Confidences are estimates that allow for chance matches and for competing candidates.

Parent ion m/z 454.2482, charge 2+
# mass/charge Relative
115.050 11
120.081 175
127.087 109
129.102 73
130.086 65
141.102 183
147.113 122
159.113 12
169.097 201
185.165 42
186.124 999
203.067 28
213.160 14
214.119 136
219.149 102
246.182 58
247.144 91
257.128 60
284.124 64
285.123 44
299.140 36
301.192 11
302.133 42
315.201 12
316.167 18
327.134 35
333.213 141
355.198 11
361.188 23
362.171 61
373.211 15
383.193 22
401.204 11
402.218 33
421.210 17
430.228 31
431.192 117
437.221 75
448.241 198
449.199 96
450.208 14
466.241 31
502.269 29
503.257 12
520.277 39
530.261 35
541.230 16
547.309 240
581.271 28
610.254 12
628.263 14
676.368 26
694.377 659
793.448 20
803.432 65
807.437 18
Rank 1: NVFVDSVK, 99%
Mods: none
Calculated mass: 906.4811 Da
Error: +0.8 ppm
Share of listed intensity explained: 70%
Bonds covered: 7 of 7
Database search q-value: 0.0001
Neutral mass: 906.482 Da
Order taken from the database: none
Fragment annotation: 147.113 y1, 246.182 y2, 333.213 y3, 448.241 y4, 547.309 y5, 694.377 y6, 793.448 y7, 214.119 b2, 361.188 b3, 129.102 y1-H2O, 130.086 y1-NH3, 315.201 y3-H2O, 430.228 y4-H2O, 676.368 y6-H2O, 186.124 a2, 203.067 DS internal, 219.149 VF-CO internal, 247.144 VF internal, 284.124 VDS-H2O internal, 302.133 VDS internal, 362.171 FVD internal, 401.204 VDSV internal, 120.081 immonium F

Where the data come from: Protease used: trypsin. Recorded with HCD fragmentation (instrument: Q Exactive).